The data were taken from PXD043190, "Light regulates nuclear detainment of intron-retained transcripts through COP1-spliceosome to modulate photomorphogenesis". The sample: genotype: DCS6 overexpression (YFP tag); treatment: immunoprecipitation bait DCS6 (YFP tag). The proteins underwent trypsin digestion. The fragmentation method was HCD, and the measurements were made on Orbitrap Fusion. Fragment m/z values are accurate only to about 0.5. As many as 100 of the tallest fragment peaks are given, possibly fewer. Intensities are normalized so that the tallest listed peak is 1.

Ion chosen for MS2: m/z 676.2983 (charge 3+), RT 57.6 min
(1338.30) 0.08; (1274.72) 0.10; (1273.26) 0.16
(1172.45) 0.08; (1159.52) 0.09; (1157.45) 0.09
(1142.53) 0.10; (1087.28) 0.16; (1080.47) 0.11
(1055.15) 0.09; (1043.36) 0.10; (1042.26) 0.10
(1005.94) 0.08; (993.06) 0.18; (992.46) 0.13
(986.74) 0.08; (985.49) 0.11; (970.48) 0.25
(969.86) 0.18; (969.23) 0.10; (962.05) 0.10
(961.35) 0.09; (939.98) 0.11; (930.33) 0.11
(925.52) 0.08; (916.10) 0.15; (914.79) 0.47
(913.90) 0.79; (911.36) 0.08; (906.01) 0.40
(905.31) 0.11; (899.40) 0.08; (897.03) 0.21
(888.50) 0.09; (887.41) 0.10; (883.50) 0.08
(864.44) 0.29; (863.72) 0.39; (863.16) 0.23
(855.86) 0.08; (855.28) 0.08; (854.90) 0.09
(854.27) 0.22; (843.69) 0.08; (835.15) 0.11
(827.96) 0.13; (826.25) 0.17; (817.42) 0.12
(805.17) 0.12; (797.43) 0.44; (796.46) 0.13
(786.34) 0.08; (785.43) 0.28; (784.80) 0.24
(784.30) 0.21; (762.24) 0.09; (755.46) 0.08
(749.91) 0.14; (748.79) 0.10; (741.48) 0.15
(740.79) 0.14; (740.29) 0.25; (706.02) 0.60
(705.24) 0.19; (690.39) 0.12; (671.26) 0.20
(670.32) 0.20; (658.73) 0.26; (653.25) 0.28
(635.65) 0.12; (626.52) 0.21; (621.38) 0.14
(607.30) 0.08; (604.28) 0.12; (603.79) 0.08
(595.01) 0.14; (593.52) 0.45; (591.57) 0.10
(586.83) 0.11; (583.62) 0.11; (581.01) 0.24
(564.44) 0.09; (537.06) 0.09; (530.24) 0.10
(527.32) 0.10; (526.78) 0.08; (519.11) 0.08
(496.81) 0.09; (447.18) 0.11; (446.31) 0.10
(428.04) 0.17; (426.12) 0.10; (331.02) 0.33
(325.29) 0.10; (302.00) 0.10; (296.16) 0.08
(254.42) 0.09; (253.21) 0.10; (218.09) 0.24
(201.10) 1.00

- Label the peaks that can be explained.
  201.10 (b2); 913.90 (y17 2+); 593.52 (y5); 797.43 (y7); 863.72 (y16 2+); 331.02 (y3); 740.29 (y6); 218.09 (y2); 784.30 (y14 2+); 705.24 (y12 2+); 740.79 (y13 2+); 985.49 (b10); 835.15 (y15 2+); 302.00 (b3); 446.31 (y4); 1157.45 (y10); 755.46 (b8); 911.36 (y8); 519.11 (a6)

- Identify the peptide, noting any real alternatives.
  AETGTSAHDDMNGFFDIAK (prob. 0.99)

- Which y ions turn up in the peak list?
  y2, y3, y4, y5, y6, y7, y8, y10, y12, y13, y14, y15, y16 and y17.

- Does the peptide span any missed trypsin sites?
  Missed cleavages: none.